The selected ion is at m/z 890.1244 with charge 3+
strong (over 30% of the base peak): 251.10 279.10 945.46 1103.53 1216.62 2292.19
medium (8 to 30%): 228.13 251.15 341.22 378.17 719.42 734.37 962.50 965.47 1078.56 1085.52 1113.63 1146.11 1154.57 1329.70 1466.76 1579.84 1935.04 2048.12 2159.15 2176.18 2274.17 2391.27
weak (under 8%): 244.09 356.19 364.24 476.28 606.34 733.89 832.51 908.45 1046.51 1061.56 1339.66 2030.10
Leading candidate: DYVDQLNQILHILGTPNEETLSR (near certain)
Modified residues: none; Molecular formula: C116H186N32O40; Calculated monoisotopic mass: 2667.3504 Da; Precursor mass error: +0.4 ppm; Bond coverage: 14 of 22; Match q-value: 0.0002; From protein: Mitogen-activated protein kinase (mak1, A0A8S8ZXR9); Taxon: Sordaria macrospora; Observed mass: 2667.351 Da; Order taken from the database: D1-Y2, N7-I9, P16-N17, T20-R23
What each peak is: a2 (251.10), y10 (1103.53), y8 (945.46), b2 (279.10), y11 (1216.62), y12 (1329.70), y13 (1466.76), y19-NH3 (2159.15), y17 (1935.04), y14 (1579.84), y20-NH3 (2274.17), y20^2 (1146.11), y18 (2048.12), b3 (378.17), y19 (2176.18), y10-H2O (1085.52), y6 (734.37), int LN (228.13), y18-H2O (2030.10), int QLN (356.19), int DQ (244.09), int ILH (364.24), y13^2 (733.89), y9 (1046.51), b11 (1339.66), y4 (476.28)

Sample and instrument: The analysed material came from Sordaria macrospora. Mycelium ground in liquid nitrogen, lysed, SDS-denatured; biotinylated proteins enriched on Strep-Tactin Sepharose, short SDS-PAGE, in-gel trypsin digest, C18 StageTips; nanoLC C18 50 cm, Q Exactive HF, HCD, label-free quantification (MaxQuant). The proteins had been digested by trypsin. The peptides were measured on Q Exactive HF. Multiply charged fragments may be listed at their singly charged m/z, since the data were charge-deconvoluted.